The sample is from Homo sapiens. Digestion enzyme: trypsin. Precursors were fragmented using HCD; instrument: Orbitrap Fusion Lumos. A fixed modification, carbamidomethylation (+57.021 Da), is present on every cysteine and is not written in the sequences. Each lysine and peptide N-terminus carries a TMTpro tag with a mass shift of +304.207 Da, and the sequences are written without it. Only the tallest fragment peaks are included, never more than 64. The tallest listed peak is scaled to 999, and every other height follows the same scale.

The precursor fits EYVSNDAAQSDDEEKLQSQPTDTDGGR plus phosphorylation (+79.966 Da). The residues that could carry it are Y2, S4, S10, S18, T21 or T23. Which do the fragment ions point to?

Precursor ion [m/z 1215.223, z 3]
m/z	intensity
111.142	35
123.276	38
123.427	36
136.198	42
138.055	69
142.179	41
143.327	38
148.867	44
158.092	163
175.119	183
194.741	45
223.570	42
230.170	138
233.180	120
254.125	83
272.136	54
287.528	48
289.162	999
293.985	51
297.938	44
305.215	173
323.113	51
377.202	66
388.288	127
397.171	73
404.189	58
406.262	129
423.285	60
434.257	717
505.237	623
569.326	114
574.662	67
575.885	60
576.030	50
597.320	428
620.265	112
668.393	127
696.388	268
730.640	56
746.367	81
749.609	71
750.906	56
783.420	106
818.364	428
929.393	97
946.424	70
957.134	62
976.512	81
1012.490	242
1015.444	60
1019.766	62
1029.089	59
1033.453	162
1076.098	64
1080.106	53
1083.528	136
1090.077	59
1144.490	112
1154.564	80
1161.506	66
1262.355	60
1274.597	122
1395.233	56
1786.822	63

The modified site is S10, giving EYVSNDAAQS[+79.9663]DDEEKLQSQPTDTDGGR. Looking at b4 at 783.420, b6 at 1012.490 and b7 at 1083.528, the match is with S10, not with S4. Placement on S10 fits b2 at 597.320, b3 at 696.388 and b6 at 1012.490; placement on Y2 does not. S10 accounts for y10 at 1033.453, y11 at 1161.506 and y12 at 1274.597, which S18 cannot do.

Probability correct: 0.99
Peaks accounted for: 175.119 is y1, 289.162 is y3, 404.189 is y4, 505.237 is y5, 620.265 is y6, 818.364 is y8, 946.424 is y9, 1033.453 is y10, 1161.506 is y11, 1274.597 is y12, 434.257 is b1, 597.320 is b2, 696.388 is b3, 783.420 is b4, 1012.490 is b6, 1083.528 is b7, 1154.564 is b8, 158.092 is y1-17, 272.136 is y3-17, 929.393 is y9-17, 1015.444 is y10-18, 1144.490 is y11-17, 406.262 is a1, 569.326 is a2, 668.393 is a3, 305.215 is tag ion